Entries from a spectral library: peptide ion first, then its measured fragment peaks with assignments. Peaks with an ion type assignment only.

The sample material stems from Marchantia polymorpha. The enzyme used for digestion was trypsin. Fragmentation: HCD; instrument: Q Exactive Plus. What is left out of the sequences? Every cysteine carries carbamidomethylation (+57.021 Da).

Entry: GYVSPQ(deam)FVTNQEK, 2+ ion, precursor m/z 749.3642
101.071 = 17% "immonium Q"
102.055 = 11% "immonium E"
129.102 = 15% "y1-H2O"
136.075 = 32% "immonium Y"
147.113 = 13% "y1"
193.097 = 61% "a2"
221.091 = 90% "b2"
320.160 = 42% "b3"
389.182 = 43% "b4-H2O"
407.191 = 25% "b4"
518.255 = 11% "y4"
546.271 = 55% "y9 2+"
589.783 = 13% "y10 2+"
619.303 = 44% "y5"
718.372 = 29% "y6"
865.442 = 35% "y7"
994.475 = 14% "y8"
1091.533 = 100% "y9"
1178.565 = 56% "y10"
Match confidence: 99%

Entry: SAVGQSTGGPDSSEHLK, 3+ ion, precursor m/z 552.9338
101.072 = 25% "immonium Q"
102.055 = 6% "immonium E"
110.072 = 7% "immonium H"
129.102 = 18% "y1-H2O"
130.086 = 10% "y1-NH3"
131.082 = 100% "a2"
141.065 = 6% "b2-H2O"
143.118 = 10% "int. AV-CO"
147.113 = 15% "y1"
157.097 = 12% "int. VG"
159.076 = 88% "b2"
161.092 = 7% "int. ST-CO"
171.076 = 9% "int. ST-H2O"
171.113 = 7% "int. AV"
186.087 = 39% "int. GQ"
189.086 = 8% "int. ST"
213.087 = 10% "int. PD"
216.097 = 11% "int. QS"
255.109 = 10% "int. GQS-H2O"
258.146 = 21% "b3"
260.197 = 19% "y2"
270.108 = 6% "int. GPD"
273.119 = 11% "int. GQS"
285.156 = 10% "int. VGQ"
397.253 = 16% "y3"
456.723 = 29% "y8 2+"
485.235 = 18% "y9 2+"
513.745 = 16% "y10 2+"
564.270 = 10% "y11 2+"
598.778 = 7% "y12-H2O 2+"
607.785 = 14% "y12 2+"
613.329 = 15% "y5"
662.812 = 6% "y13-H2O 2+"
663.303 = 13% "y13-NH3 2+"
691.812 = 11% "y14-NH3 2+"
815.391 = 18% "y7"
912.442 = 28% "y8"
969.467 = 24% "y9"
1026.486 = 51% "y10"
1127.533 = 22% "y11"
1214.561 = 25% "y12"
Match confidence: 99%

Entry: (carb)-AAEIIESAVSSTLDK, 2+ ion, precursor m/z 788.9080
115.049 = 7% "b1"
129.101 = 11% "y1-H2O"
130.085 = 9% "y1-NH3"
147.112 = 18% "y1"
186.086 = 27% "b2"
201.086 = 22% "int. AE"
215.138 = 11% "int. TL"
243.132 = 12% "int. EI"
262.137 = 11% "y2"
287.131 = 8% "a3"
315.127 = 100% "b3"
375.221 = 12% "y3"
428.212 = 52% "b4"
476.269 = 8% "y4"
541.294 = 27% "b5"
563.296 = 13% "y5"
650.331 = 27% "y6"
670.333 = 9% "b6"
749.396 = 25% "y7"
820.438 = 9% "y8"
907.472 = 29% "y9"
1036.502 = 44% "y10"
1149.591 = 51% "y11"
Match confidence: 90%